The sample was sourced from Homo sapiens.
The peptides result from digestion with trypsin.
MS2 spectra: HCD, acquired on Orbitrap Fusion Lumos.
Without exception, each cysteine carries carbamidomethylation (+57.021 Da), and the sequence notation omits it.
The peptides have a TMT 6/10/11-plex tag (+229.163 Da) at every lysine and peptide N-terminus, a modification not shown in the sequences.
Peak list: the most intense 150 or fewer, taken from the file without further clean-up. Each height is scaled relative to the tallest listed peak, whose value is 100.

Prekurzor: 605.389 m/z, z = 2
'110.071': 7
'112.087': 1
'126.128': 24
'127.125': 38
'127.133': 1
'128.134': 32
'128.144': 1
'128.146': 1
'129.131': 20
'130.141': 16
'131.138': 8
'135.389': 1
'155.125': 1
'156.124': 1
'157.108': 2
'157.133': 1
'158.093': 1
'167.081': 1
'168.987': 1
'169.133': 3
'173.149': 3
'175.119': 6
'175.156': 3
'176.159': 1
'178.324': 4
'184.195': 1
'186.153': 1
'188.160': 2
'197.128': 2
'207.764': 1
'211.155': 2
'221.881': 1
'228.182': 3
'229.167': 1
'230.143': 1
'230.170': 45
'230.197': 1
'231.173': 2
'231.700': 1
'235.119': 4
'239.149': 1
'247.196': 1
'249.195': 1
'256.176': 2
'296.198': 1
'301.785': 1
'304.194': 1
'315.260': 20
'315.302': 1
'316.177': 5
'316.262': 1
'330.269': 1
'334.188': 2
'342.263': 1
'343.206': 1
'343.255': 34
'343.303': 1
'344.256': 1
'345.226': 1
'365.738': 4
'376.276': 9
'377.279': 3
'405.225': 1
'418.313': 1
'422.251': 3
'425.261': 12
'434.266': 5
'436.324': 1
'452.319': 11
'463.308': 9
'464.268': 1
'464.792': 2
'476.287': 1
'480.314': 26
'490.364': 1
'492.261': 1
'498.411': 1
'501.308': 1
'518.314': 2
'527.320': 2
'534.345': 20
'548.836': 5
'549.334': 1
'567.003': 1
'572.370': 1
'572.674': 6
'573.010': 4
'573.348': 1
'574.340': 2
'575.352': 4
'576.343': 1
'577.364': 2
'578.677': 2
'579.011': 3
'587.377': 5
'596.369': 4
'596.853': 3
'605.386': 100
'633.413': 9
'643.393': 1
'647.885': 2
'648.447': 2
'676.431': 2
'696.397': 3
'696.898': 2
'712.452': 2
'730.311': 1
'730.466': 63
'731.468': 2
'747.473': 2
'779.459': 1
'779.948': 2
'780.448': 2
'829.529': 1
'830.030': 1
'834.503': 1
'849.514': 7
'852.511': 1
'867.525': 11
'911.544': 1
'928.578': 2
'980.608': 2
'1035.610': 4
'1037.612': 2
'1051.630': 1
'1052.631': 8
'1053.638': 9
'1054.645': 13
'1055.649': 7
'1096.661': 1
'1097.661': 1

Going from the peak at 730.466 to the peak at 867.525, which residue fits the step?
Gap 137.059: histidine (H), residue mass 137.059.

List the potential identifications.
IHPVASK - confident

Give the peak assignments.
110.07	immonium H
126.13	tag reporter
127.13	tag reporter
127.13	tag reporter
128.13	tag reporter
129.13	tag reporter
130.14	tag reporter
131.14	tag reporter
169.13	internal-PV-CO
197.13	internal-PV
230.17	cleaved tag
231.17	cleaved tag isotope
235.12	internal-HP
315.26	a1
316.26	a1 isotope
334.19	internal-HPV
343.26	b1
344.26	b1 isotope
365.74	y5^2
376.28	y1
377.28	y1 isotope
405.23	internal-HPVA
425.26	y6-H2O^2
434.27	y6^2
452.32	a2
463.31	y2
480.31	b2
534.35	y3
577.36	b3
605.39	prec^2
633.41	y4
676.43	b4
712.45	y5-H2O
730.47	y5
731.47	y5 isotope
747.47	b5
834.50	b6
849.51	y6-H2O
867.53	y6

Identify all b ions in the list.
b1, b2, b3, b4, b5 and b6.

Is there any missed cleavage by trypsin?
No missed sites.